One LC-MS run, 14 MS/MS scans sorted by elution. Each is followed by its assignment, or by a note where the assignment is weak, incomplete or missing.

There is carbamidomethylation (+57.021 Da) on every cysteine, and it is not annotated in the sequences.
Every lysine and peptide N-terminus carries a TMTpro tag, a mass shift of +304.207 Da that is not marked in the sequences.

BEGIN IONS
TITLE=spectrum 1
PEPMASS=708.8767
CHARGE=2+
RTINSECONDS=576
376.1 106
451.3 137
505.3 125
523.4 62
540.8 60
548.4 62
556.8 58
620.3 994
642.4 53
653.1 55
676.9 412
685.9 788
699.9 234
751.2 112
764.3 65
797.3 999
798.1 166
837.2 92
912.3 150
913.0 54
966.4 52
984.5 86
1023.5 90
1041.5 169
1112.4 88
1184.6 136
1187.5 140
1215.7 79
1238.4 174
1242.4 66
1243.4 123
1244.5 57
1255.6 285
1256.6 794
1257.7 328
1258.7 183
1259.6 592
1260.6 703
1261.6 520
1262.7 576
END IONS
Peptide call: AEDGSSS[Formyl]K [favoured] or AEDGSS[Formyl]SK [outside chance]
The fragments leave the site open.
Matched peaks for the leading candidate: 797.3 is y5, 620.3 is b3, 699.9 is precursor-H2O++, 1041.5 is y7, 798.1 is y5 iso1, 912.3 is y6, 451.3 is y1, 505.3 is b2, 376.1 is b1, 1023.5 is y7-H2O, 764.3 is b5, 548.4 is y2-H2O, 653.1 is y3, 966.4 is b7

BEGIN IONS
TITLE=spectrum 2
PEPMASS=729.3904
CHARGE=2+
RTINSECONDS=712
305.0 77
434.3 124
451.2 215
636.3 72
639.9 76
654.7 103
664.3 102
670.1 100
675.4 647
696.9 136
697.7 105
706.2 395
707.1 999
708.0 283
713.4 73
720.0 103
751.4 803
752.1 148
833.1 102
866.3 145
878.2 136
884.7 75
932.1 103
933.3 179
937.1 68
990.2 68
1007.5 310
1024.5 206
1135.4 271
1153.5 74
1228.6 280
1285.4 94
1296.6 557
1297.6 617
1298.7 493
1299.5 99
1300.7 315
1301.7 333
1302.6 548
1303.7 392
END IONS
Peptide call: T[Formyl]SADGNEK [probable]
Matched peaks: 707.1 is b4, 751.4 is y4, 1007.5 is b7, 708.0 is b4 iso1, 451.2 is y1, 1024.5 is y7, 866.3 is y5, 878.2 is b6, 434.3 is b1 or y1-NH3, 990.2 is b7-NH3

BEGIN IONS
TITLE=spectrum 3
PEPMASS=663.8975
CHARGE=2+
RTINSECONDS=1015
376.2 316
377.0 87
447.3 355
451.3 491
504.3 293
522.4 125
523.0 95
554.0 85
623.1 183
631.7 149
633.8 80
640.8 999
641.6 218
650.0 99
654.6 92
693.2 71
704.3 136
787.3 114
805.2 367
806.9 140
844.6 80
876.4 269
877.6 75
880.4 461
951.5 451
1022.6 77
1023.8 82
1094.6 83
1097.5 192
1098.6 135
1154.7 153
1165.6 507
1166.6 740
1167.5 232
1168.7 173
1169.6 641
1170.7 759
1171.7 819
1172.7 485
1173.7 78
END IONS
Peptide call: AAGT[Formyl]ATAK [probable]
Matched peaks: 451.3 is y1, 880.4 is y6, 951.5 is y7, 805.2 is b6, 447.3 is b2, 376.2 is b1, 504.3 is b3, 876.4 is b7, 704.3 is b5, 522.4 is y2, 787.3 is b6-H2O

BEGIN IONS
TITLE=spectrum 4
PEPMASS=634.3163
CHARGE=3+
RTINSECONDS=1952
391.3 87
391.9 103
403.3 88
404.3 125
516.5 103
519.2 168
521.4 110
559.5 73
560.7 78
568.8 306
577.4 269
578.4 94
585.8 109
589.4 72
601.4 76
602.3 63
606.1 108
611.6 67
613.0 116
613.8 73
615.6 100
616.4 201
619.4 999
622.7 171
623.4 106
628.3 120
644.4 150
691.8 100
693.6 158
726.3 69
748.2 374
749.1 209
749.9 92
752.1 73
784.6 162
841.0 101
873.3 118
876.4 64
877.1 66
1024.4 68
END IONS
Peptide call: VDNDENEHQLS[Formyl]LR [probable]
Matched peaks: 748.2 is b4, 568.8 is y9-NH3++ or y9-H2O++, 577.4 is y9++, 749.1 is b4 iso1, 616.4 is b3-NH3, 519.2 is b2, 693.6 is b9++, 644.4 is y5, 404.3 is b1, 628.3 is precursor-H2O+++, 516.5 is y4, 691.8 is y11++, 403.3 is y3, 391.3 is y6++, 560.7 is b7++, 1024.4 is y8

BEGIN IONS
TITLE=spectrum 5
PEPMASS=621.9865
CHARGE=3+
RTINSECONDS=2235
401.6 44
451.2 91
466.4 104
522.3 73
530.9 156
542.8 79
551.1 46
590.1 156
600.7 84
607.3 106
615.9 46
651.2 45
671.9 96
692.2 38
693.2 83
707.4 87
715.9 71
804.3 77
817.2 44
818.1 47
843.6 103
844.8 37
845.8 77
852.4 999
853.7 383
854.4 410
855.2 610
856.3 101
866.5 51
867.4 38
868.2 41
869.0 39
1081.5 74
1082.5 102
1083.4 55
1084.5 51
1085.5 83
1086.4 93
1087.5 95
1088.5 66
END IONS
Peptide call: EQLEEEEEAK plus a sodium ion in place of a proton (+21.982 Da), site not determined [uncertain]
Matched peaks: 530.9 is y6++, 607.3 is b7++, 671.9 is b8++, 451.2 is y1, 707.4 is b9++, 542.8 is b6++, 804.3 is b4, 522.3 is y2, 715.9 is y9++, 651.2 is y3

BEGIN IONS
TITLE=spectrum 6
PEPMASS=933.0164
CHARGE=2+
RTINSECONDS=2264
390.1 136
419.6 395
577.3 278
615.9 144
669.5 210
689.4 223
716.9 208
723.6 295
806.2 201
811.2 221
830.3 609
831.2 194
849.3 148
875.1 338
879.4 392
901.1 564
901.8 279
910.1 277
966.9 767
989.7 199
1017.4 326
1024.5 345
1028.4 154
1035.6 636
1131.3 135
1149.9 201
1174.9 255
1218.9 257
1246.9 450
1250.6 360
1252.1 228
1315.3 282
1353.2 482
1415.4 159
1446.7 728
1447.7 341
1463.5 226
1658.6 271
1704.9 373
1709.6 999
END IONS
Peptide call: NPVTNPTT[Formyl]QEK [favoured] or NPVTNPT[Formyl]TQEK [outside chance]
The fragments leave the site open.
Matched peaks for the leading candidate: 1446.7 is y10, 1035.6 is y6, 830.3 is b5, 1250.6 is y8, 1447.7 is y10 iso1, 831.2 is b5 iso1, 1028.4 is b7

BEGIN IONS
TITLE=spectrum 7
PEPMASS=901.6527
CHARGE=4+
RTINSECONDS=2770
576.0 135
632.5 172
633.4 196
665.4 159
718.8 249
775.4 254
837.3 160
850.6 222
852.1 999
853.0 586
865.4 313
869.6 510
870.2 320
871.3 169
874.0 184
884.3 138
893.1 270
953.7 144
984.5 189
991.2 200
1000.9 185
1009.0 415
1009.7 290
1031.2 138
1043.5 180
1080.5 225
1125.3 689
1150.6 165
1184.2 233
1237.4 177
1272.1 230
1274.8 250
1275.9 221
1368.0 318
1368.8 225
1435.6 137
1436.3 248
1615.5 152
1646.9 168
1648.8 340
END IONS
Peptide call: AADAHVDAHYYEQNEQPTGTCAACITGGNR with a sodium ion in place of a proton (+21.982 Da) (unlocalised) [uncertain]
Matched peaks: 1125.3 is y20++, 869.6 is b6, 1368.0 is y24++, 1184.2 is b18++, 850.6 is y22+++, 633.4 is b4, 984.5 is b7, 1043.5 is y19++, 1237.4 is y12, 1435.6 is y14

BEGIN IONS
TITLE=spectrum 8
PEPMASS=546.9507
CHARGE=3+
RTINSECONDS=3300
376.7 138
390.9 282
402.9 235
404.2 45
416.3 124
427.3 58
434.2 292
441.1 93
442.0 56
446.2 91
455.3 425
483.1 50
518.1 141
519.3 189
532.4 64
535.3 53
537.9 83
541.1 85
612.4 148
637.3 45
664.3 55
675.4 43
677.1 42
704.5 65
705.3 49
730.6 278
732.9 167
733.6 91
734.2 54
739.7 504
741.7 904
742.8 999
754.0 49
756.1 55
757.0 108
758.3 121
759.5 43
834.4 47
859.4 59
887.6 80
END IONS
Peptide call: VNPDEVGGEALGR with a sodium ion in place of a proton (+21.982 Da) (unlocalised) [uncertain]
Matched peaks: 455.3 is y9++, 390.9 is y8++, 732.9 is b12++, 612.4 is b9++, 416.3 is y4, 446.2 is y9-H2O++, 541.1 is precursor-H2O+++, 704.5 is b11++, 859.4 is b5, 404.2 is b1

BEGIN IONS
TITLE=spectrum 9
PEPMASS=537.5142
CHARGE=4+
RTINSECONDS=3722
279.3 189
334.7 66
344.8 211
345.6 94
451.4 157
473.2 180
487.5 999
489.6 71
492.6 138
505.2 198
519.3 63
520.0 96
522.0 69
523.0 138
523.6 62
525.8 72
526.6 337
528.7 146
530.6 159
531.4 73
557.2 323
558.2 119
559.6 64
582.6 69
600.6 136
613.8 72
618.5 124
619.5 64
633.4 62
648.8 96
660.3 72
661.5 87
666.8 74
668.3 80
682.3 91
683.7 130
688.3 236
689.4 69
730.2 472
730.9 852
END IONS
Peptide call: N[Deamidated]HMPYTDAMIHEVQR [probable]
Matched peaks: 487.5 is y12+++, 730.2 is y12++, 557.2 is b2, 688.3 is b3, 344.8 is b3++, 279.3 is b2++, 492.6 is y8++, 600.6 is y10++, 683.7 is b9++, 618.5 is b8++, 558.2 is b2 iso1, 682.3 is y11++, 668.3 is y5, 660.3 is a3, 689.4 is b3 iso1, 334.7 is y5++

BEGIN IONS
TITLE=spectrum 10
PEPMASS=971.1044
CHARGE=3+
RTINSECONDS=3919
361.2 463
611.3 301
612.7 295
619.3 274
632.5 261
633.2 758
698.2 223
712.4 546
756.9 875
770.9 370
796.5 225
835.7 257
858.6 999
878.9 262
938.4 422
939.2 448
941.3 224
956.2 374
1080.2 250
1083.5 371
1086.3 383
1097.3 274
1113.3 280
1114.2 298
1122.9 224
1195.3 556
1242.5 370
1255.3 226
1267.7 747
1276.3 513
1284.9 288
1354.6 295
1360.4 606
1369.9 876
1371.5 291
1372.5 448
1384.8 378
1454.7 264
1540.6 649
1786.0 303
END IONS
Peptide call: YGSGSGQQSVT[Formyl]GVEESDDANSYWR [outside chance] or YGSGSGQQS[Formyl]VTGVEESDDANSYWR [outside chance] or YGSGS[Formyl]GQQSVTGVEESDDANSYWR [outside chance] or YGS[Formyl]GSGQQSVTGVEESDDANSYWR [outside chance]
The fragments leave the site open.
Matched peaks for the leading candidate: 1360.4 is b23-H2O++, 712.4 is b12-H2O++, 1276.3 is b22++, 361.2 is y2, 1384.8 is b11, 770.9 is b13++, 1242.5 is y10, 611.3 is y4, 1354.6 is y11-NH3, 1371.5 is y11, 835.7 is b14++, 796.5 is y6

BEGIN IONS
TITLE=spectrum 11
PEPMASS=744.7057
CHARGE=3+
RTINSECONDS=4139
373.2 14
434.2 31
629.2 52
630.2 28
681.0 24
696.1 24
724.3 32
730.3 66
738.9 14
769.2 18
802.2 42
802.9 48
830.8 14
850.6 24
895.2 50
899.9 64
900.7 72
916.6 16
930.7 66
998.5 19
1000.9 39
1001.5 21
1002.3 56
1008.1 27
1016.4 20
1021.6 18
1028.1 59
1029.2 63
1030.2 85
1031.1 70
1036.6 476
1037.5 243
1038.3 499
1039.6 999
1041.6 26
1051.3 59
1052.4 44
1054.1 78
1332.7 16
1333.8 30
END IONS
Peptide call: none found

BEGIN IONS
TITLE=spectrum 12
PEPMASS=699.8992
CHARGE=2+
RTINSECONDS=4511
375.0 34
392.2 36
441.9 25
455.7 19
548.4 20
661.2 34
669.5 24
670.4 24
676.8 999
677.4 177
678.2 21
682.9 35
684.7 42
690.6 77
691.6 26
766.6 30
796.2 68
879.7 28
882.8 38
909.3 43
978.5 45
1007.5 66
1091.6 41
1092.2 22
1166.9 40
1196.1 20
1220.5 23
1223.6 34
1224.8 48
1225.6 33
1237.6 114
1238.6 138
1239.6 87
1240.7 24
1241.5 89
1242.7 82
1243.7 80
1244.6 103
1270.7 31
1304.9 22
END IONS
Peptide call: SQYILSIS[Formyl]R [outside chance]
Matched peaks: 796.2 is b4, 1007.5 is y8, 1224.8 is b8, 978.5 is b6-H2O, 909.3 is b5, 1091.6 is b7-H2O, 392.2 is b1, 1225.6 is b8 iso1

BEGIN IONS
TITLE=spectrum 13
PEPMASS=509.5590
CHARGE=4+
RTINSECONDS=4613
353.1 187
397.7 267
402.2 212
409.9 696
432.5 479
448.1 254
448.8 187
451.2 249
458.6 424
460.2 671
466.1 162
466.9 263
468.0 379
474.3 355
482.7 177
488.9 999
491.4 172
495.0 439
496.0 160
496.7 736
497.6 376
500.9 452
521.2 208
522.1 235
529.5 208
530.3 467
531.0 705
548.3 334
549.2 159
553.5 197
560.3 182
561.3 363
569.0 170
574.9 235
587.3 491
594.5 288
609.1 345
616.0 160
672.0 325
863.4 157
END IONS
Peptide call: N[Deamidated]SSVGLIQLNRPK [probable]
Matched peaks: 488.9 is b7++, 409.9 is y4++, 587.3 is y7++, 432.5 is b6++, 530.3 is y6++ or y2-H2O, 548.3 is y2, 672.0 is y9++, 594.5 is b3, 451.2 is y1, 549.2 is y2 iso1, 863.4 is b6

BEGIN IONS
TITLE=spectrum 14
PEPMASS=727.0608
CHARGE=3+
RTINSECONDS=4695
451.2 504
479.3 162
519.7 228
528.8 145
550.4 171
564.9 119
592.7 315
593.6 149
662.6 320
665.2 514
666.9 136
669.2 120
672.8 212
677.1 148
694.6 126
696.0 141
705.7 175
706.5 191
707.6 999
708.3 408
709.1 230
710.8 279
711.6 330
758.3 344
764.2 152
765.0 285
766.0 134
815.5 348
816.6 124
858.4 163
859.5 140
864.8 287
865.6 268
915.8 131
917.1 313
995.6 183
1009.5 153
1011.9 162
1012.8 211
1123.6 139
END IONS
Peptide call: SALEHS[Formyl]VQCAVDVK [favoured] or S[Formyl]ALEHSVQCAVDVK [outside chance]
The fragments leave the site open.
Matched peaks for the leading candidate: 665.2 is y3, 451.2 is y1, 708.3 is b10++, 815.5 is b12++, 758.3 is b11++, 592.7 is b8++, 864.8 is b13++, 672.8 is b9++, 995.6 is y6, 550.4 is y2, 479.3 is b6++, 528.8 is b7++, 1123.6 is y7

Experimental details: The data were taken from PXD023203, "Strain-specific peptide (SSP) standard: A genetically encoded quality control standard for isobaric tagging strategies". Sample organism: Mus musculus. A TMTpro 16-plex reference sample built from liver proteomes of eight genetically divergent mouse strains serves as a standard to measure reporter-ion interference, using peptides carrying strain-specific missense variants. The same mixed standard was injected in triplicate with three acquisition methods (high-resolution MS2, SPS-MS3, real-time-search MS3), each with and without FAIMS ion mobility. Experimental condition: material: liver; mixed channels: liver from 8 mouse strains (129S1/SvImJ, A/J, C57BL/6J, CAST/EiJ, NOD/ShiLtJ, NZO/HlLtJ, PWK/PhJ, WSB/EiJ). The digestion used trypsin. Instrument and fragmentation method: Orbitrap Eclipse, CID. Fragment masses are of low resolution, good to about 0.5 m/z.